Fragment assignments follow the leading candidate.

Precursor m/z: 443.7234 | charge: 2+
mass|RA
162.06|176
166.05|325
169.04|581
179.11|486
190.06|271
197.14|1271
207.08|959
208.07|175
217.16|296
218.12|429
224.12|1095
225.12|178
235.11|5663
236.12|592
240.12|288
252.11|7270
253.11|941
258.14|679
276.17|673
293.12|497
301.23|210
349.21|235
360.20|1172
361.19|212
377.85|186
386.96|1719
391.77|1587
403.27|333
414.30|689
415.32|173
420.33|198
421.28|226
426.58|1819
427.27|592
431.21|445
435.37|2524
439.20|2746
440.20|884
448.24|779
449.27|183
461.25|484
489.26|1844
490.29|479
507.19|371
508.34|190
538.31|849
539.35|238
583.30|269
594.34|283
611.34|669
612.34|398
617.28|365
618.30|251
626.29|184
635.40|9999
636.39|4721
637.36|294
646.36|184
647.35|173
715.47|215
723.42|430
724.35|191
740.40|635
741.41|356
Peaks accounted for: 224.12 a2; 235.11 b2-NH3; 252.11 b2; 258.14 y2-H2O; 276.17 y2; 349.21 b3; 386.96 y6 2+; 421.28 y3-H2O; 431.21 b4-NH3; 439.20 y3; 440.20 y3 isotope; 448.24 b4; 449.27 b4 isotope; 538.31 y4; 539.35 y4 isotope; 583.30 a5; 594.34 b5-NH3; 611.34 b5; 617.28 y5-H2O; 635.40 y5; 636.39 y5 isotope; 723.42 b6-NH3; 724.35 b6-NH3 isotope; 740.40 b6; 741.41 b6 isotope
Peptide call: NHPVYEK
Confidence in the match: confident
Mods: none
Molecular formula: C40H59N11O12
Calculated mass: 885.4345 Da
Precursor error: -2.5 ppm
Explained intensity: 65%
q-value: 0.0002
Precursor neutral mass: 885.432 Da
Order not fixed by the main ion series: none

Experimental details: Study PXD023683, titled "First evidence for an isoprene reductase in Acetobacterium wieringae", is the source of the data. Recorded for this sample: organism: enrichment culture (Acetobacterium wieringae and Comamonas sp.); material: cells; medium: H2/bicarbonate minimal medium; treatment: no isoprene; time: 10 days. Proteins were cut into peptides with trypsin. MS instrument: Orbitrap Fusion Lumos | fragmentation: HCD. The fragment scans are low resolution (about ±0.5 m/z).